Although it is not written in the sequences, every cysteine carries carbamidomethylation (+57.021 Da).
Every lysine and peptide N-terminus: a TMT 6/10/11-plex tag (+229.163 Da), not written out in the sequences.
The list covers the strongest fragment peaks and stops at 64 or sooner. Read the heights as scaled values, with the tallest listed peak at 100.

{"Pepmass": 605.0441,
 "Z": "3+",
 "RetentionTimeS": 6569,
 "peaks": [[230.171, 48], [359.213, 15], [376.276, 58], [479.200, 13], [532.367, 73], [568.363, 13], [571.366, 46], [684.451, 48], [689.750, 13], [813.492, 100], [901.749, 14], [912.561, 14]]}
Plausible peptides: {"EVLLEVAQGLGVK": "very high"}
Modified residues: only the fixed ones; Molecular formula: C77[13C]8H147N17[15N]2O23; Monoisotopic mass: 1812.1126 Da; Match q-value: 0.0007; From protein: S-methyl-5'-thioadenosine phosphorylase (mtap, Q7ZV22); Protein positions: 147-159; Observed mass: 1812.110 Da
Assigned peaks: 230.17 = cleaved tag | 359.21 = b1 | 376.28 = y1 | 532.37 = y3 | 571.37 = b3 | 684.45 = b4 | 813.49 = b5 | 912.56 = b6

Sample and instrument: Sample origin: Danio rerio. Recorded for this sample: material: liver; time: 21 days exposure. Proteins were cut into peptides with trypsin. Which instrument? Q Exactive.